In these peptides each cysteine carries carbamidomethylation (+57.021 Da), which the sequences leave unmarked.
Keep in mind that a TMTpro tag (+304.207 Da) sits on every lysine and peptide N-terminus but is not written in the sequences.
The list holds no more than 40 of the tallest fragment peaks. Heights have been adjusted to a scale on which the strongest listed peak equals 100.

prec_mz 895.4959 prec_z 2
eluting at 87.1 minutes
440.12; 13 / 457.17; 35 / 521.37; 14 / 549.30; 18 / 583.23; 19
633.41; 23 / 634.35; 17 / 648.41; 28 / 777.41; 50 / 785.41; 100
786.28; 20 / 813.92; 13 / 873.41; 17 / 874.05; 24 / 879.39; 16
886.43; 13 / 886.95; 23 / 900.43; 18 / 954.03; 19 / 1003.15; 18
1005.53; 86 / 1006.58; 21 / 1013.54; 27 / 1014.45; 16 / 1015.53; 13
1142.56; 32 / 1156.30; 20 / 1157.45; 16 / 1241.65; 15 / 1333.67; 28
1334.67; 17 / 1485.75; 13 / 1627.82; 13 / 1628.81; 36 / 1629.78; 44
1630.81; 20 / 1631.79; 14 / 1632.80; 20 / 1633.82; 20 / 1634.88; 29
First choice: PFVELDTNLPANR [99%]
Calculated monoisotopic mass: 1788.9695 Da | Error: +4.3 ppm | Share of listed intensity explained: 55% | Bonds covered: 6 of 12 | Precursor neutral mass: 1788.977 Da | Order not shown by the fragments: P1-F2, T7-L9, P10-R13
Labelled peaks: {"y4-NH3": 440.12, "y4": 457.17, "a2": 521.37, "b2": 549.30, "b3": 648.41, "b4": 777.41, "y7": 785.41, "y7 iso1": 786.28, "parent-H2O++": 886.43, "y8": 900.43, "b6": 1005.53, "b6 iso1": 1006.58, "y9": 1013.54, "y9 iso1": 1014.45, "y10": 1142.56, "y11": 1241.65, "b9": 1333.67, "b9 iso1": 1334.67}

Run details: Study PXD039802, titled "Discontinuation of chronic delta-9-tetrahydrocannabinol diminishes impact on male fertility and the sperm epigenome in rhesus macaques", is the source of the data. The sample was taken from Macaca mulatta. Conditions of this sample: run type: fraction series; material: seminal fluid; mixed conditions: pre-THC, moderate THC, heavy THC and post-discontinuation samples plus pooled reference. enzyme=trypsin. The instrument was Orbitrap Fusion. MS2 resolution: low (0.5 m/z tolerance).